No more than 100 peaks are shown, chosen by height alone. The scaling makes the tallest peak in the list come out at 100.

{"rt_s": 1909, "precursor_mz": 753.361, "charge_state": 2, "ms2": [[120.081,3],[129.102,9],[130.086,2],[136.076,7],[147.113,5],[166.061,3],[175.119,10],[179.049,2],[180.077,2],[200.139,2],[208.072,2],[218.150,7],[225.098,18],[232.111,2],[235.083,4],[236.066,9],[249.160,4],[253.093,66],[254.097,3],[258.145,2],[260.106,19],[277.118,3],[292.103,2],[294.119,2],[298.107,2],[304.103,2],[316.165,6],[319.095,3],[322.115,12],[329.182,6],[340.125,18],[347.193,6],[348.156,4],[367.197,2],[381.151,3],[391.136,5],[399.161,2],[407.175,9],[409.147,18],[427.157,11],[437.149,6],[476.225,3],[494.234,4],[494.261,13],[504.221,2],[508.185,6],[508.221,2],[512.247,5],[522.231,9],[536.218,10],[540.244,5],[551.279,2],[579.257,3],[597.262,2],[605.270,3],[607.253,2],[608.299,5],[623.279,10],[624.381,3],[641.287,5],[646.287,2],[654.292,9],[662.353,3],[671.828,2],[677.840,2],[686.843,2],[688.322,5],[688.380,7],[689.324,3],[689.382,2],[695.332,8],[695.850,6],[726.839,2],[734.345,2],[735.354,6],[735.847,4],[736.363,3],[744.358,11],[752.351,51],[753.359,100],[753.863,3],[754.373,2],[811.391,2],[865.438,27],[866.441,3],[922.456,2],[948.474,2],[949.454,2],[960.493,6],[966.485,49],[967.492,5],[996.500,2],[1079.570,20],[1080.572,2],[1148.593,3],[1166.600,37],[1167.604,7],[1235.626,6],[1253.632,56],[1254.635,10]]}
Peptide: DHSSLTLGSGSSTTR
Confidence in the match: firm
PTMs: none; Formula: C59H100N20O26; Calculated mass: 1504.7118 Da; Explained intensity: 65%; Cleavages seen: 10 of 14; Protein's organism: Homo sapiens; Observed mass: 1504.707 Da; Residues whose order the peaks leave open: L7-G8, S11-T14
Identified fragments:
ion	m/z
precursor++	753.359
b2	253.093
y13	1253.632
y10	966.485
y12	1166.600
y9	865.438
y11	1079.570
b3	340.125
b4-H2O	409.147
a2	225.098
b3-H2O	322.115
b4	427.157
precursor-H2O++	744.358
y13 13C	1254.635
b6-H2O	623.279
y1	175.119
b5-H2O	522.231
y7	695.332
y12 13C	1167.604
y14++	695.850
y13-H2O	1235.626
y6	608.299
y10 13C	967.492
b5	540.244
a5	512.247
b6	641.287
b2-H2O	235.083
b2 13C	254.097
y12-H2O	1148.593
y9 13C	866.441
precursor++ 13C	753.863
internal LGS	258.145
y5	551.279
y14-H2O++	686.843
y10-H2O	948.474
y8-H2O	734.345
a4	399.161
b8	811.391
y11 13C	1080.572
y10-NH3	949.454

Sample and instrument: Material from Homo sapiens was analysed. Precursor fragmentation: HCD.